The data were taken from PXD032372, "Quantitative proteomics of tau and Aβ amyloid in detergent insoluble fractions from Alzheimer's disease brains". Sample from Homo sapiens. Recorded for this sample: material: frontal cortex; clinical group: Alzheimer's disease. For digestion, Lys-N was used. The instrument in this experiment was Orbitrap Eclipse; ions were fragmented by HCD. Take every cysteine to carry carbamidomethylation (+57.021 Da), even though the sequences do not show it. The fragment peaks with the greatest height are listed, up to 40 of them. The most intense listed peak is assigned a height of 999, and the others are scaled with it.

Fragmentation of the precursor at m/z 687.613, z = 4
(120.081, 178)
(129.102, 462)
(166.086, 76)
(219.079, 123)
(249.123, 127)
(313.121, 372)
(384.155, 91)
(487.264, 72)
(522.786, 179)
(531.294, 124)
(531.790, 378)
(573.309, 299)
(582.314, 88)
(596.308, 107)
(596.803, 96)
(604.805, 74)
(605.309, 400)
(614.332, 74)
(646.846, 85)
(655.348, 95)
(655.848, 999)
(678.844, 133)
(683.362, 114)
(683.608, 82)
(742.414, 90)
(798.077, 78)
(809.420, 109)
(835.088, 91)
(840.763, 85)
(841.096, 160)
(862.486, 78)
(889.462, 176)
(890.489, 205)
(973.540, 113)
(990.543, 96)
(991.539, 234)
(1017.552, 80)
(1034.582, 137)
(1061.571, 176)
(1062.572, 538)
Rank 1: unassigned